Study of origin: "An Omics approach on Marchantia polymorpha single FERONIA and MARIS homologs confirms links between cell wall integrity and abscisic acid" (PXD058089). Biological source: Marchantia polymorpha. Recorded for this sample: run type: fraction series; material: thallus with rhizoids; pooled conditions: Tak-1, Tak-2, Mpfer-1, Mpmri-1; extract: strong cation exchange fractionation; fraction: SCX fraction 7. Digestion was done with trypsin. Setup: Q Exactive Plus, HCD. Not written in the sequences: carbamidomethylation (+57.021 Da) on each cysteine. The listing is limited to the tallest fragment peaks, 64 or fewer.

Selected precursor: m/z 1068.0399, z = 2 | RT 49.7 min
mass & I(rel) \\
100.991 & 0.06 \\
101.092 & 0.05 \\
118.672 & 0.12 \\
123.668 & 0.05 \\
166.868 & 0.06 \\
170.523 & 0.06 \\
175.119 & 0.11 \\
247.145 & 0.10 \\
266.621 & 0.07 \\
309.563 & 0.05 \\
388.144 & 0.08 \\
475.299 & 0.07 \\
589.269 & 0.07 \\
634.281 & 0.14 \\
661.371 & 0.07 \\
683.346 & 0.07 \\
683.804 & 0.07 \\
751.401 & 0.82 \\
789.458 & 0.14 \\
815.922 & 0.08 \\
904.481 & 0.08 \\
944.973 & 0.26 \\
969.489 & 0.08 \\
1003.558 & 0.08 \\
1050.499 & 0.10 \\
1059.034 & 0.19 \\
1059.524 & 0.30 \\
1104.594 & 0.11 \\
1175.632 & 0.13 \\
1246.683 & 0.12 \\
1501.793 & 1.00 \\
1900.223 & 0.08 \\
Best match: FVSNGEPGTAATVDKNTSLAR
Certainty: 99%
Formula: C90H147N27O33
Calculated mass: 2134.0655 Da
Share of listed intensity explained: 78%
Backbone bonds with an ion: 11 of 20
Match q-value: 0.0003
Source protein: Peroxisomal membrane protein 11C (AXG93_411s1280, A0A176VH76)
Stretches of unproven order: F1-V2, S3-G5, P7-T9, N16-A20
Annotated peaks:
ion	m/z
y1	175.119
y6	661.371
y7	789.458
y8	904.481
y9	1003.558
y10	1104.594
y11	1175.632
y12	1246.683
y15	1501.793
y15++	751.401
y16++	815.922
y19++	944.973
b2	247.145
b6	634.281
precursor-H2O++	1059.034
precursor-NH3++	1059.524
internal-SNGE	388.144